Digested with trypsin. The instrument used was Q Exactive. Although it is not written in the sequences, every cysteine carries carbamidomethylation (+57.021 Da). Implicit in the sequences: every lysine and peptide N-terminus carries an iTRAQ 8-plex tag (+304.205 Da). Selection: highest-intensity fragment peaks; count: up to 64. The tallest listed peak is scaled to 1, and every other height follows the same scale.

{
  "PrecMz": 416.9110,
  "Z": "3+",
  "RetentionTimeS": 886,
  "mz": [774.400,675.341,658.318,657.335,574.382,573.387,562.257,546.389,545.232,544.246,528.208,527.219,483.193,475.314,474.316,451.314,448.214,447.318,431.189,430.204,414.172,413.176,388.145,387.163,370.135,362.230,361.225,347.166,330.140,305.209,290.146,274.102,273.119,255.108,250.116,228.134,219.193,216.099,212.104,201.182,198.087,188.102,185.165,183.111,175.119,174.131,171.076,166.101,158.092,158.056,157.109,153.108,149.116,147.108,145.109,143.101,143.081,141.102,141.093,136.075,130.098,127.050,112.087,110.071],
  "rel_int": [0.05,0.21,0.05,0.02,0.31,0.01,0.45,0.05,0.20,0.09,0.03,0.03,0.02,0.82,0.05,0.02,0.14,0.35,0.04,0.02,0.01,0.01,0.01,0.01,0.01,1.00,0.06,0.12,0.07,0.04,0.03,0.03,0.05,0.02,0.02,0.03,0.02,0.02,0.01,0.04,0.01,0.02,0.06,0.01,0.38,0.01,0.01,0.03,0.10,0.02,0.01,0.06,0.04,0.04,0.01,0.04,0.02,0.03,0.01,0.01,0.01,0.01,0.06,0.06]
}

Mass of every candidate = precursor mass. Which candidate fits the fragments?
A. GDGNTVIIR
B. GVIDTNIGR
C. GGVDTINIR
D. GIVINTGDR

D = GIVINTGDR. Matched b and y ions by option: 2 for A, 4 for B, 2 for C and 10 for D.

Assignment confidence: 0.99
Annotated peaks: 112.087 = imm(R-NH3) | 157.109 = y(1)-H2O | 158.092 = y(1)-NH3 | 175.119 = y(1) | 216.099 = y(4)-NH3^2 | 228.134 = internal-IN | 273.119 = y(2)-NH3 | 274.102 = internal-TGD | 290.146 = y(2) | 330.140 = y(3)-NH3 | 347.166 = y(3) | 362.230 = b(1) | 388.145 = internal-NTGD | 430.204 = y(4)-H2O | 431.189 = y(4)-NH3 | 447.318 = a(2) | 448.214 = y(4) | 475.314 = b(2) | 544.246 = y(5)-H2O | 545.232 = y(5)-NH3 | 546.389 = a(3) | 562.257 = y(5) | 574.382 = b(3) | 657.335 = y(6)-H2O | 658.318 = y(6)-NH3 | 675.341 = y(6) | 774.400 = y(7)